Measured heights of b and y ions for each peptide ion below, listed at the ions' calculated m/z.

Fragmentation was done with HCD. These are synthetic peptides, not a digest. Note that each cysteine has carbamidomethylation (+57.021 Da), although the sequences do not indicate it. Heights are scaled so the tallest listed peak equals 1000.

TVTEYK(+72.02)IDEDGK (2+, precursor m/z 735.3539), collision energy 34
BEGIN PEAKS
147.113/275 (y1)
201.123/1000 (b2)
204.134/363 (y2)
302.171/162 (b3)
319.161/236 (y3)
431.214/50 (b4)
448.204/316 (y4)
520.251/172 (y8^2)
563.231/762 (y5)
576.277/94 (b9^2)
594.277/256 (b5)
676.315/859 (y6)
876.431/587 (y7)
1039.494/855 (y8)
1168.537/275 (y9)
1269.584/977 (y10)
END PEAKS

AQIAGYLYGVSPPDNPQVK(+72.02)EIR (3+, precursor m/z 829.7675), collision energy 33
BEGIN PEAKS
175.119/101 (y1)
200.103/305 (b2)
288.203/126 (y2)
313.187/113 (b3)
384.224/29 (b4)
417.246/60 (y3)
441.246/26 (b5)
471.274/122 (y7^2)
604.309/77 (b6)
617.362/144 (y4)
634.336/103 (y10^2)
682.862/1000 (y11^2)
716.430/140 (y5)
717.393/54 (b7)
726.378/30 (y12^2)
844.489/59 (y6)
880.456/25 (b8)
937.478/37 (b9)
941.541/418 (y7)
1036.546/17 (b10)
1055.584/160 (y8)
1123.578/19 (b11)
1170.611/92 (y9)
1267.664/325 (y10)
1364.717/274 (y11)
1451.749/132 (y12)
1607.839/23 (y14)
END PEAKS

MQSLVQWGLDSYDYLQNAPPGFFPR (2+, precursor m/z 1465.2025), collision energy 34
BEGIN PEAKS
175.119/437 (y1)
260.106/239 (b2)
272.172/329 (y2)
817.436/1000 (y7)
888.473/362 (y8)
1002.516/276 (y9)
1406.722/375 (y12)
END PEAKS

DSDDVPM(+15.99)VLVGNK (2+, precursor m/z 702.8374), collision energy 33
BEGIN PEAKS
147.113/248 (y1)
203.066/485 (b2)
261.156/81 (y2)
318.093/439 (b3)
318.177/365 (y3)
417.246/339 (y4)
433.120/984 (b4)
437.247/387 (y8^2)
530.330/191 (y5)
532.189/80 (b5)
629.398/139 (y6)
873.486/1000 (y8)
972.555/64 (y9)
END PEAKS

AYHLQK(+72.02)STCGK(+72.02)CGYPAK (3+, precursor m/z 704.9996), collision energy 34
BEGIN PEAKS
147.113/404 (y1)
218.150/206 (y2)
243.129/51 (b4^2)
315.203/1000 (y3)
372.167/299 (b3)
407.216/40 (b6^2)
476.731/37 (y8^2)
478.266/115 (y4)
485.251/180 (b4)
535.287/192 (y5)
613.309/261 (b5)
813.425/307 (b6)
900.457/71 (b7)
952.456/90 (y8)
1001.505/48 (b8)
END PEAKS

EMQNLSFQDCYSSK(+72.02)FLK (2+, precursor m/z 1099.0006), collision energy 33
BEGIN PEAKS
147.113/673 (y1)
260.197/381 (y2)
261.090/158 (b2)
389.149/615 (b3)
407.265/869 (y3)
503.192/380 (b4)
607.381/885 (y4)
616.276/372 (b5)
694.413/906 (y5)
781.445/1000 (y6)
944.509/580 (y7)
END PEAKS

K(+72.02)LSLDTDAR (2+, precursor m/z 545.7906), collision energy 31
BEGIN PEAKS
175.119/47 (y1)
246.156/324 (y2)
314.207/170 (b2)
345.674/1 (y6^2)
361.183/21 (y3)
389.190/1 (y7^2)
401.239/139 (b3)
458.735/4 (b8^2)
462.231/111 (y4)
514.324/2 (b4)
577.258/112 (y5)
629.350/5 (b5)
690.342/138 (y6)
777.374/1000 (y7)
845.425/11 (b7)
890.458/197 (y8)
916.462/1 (b8)
END PEAKS

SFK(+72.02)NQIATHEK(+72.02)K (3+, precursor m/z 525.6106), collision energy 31
BEGIN PEAKS
147.113/527 (y1)
235.108/261 (b2)
307.169/119 (y4^2)
339.166/419 (b5^2)
347.229/364 (y2)
357.693/19 (y5^2)
393.211/97 (y6^2)
395.708/60 (b6^2)
435.224/310 (b3)
449.753/106 (y7^2)
476.271/362 (y3)
481.751/33 (b8^2)
549.267/47 (b4)
570.804/592 (y9^2)
613.330/205 (y4)
670.862/1000 (y10^2)
677.325/62 (b5)
714.378/442 (y5)
744.396/201 (y11^2)
785.415/735 (y6)
898.499/277 (y7)
1026.558/106 (y8)
1140.601/25 (y9)
END PEAKS

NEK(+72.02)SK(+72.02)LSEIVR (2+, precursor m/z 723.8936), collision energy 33
BEGIN PEAKS
175.119/535 (y1)
244.093/125 (b2)
274.187/94 (y2)
387.271/117 (y3)
444.209/281 (b3)
516.314/80 (y4)
531.241/26 (b4)
602.351/72 (y9^2)
603.346/438 (y5)
716.430/445 (y6)
916.546/350 (y7)
931.473/22 (b7)
1003.578/1000 (y8)
1203.694/293 (y9)
END PEAKS

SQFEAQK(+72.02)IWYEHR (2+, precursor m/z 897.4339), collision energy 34
BEGIN PEAKS
175.119/1000 (y1)
216.098/725 (b2)
312.178/605 (y2)
363.166/213 (b3)
441.220/122 (y3)
563.246/133 (b5)
604.284/245 (y4)
790.363/760 (y5)
903.447/452 (y6)
1103.563/498 (y7)
1231.622/294 (y8)
1302.659/392 (y9)
1431.702/386 (y10)
1578.770/159 (y11)
END PEAKS